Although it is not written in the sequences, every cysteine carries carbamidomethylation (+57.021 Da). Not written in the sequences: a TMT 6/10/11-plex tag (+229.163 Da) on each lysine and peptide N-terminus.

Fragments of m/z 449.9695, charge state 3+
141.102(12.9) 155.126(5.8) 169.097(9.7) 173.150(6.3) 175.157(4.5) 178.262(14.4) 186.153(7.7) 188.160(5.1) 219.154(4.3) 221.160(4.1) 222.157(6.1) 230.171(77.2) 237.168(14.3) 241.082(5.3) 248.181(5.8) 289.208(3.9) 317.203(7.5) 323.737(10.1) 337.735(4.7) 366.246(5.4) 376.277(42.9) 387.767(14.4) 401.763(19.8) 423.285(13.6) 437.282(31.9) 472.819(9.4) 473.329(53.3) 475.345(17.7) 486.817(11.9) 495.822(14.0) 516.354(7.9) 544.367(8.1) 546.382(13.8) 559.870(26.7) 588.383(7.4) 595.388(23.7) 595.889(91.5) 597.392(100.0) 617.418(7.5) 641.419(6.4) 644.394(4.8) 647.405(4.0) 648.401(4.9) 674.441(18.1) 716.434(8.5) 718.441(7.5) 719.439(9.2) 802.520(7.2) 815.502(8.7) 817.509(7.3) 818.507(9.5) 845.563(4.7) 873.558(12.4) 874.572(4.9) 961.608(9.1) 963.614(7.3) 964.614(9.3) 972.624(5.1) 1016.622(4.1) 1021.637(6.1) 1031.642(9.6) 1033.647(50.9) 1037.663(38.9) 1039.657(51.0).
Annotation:
y(1) +K: 376.277
y(2) +V: 475.345
y(3) +A: 546.382
y(4) +A: 617.418
y(5) +G: 674.441
y(6)^2 +K: 516.354
b(1) +S: 317.203
b(2)^2 +K: 337.735
b(3)^2 +G: 366.246
b(4) +A: 802.520
b(4)^2: 401.763
b(5) +A: 873.558
b(5)^2: 437.282
b(6) +V: 972.624
b(6)^2: 486.817
a(1): 289.208
a(5): 845.563
whole tag: 230.171
Rank 1: SKGAAVK
Match confidence: 99%
PTMs: only the fixed ones
Precursor mass error: +0.9 ppm
Cleavages seen: 6 of 6
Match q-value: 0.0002
Stretches of unproven order: none

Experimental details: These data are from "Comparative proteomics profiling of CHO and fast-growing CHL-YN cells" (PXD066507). Taxon: Cricetulus griseus. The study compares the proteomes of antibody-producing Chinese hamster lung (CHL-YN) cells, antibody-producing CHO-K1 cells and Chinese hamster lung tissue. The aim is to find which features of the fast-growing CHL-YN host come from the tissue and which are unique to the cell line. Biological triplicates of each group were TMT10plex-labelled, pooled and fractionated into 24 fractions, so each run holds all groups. Conditions of this sample: tmt channels: CHO-K1-IgG cells, CHL-YN-IgG cells, lung tissue (triplicates); fraction: 24. Proteins were proteolysed with trypsin. Instrument used: Orbitrap Fusion Lumos. Fragmentation used: HCD.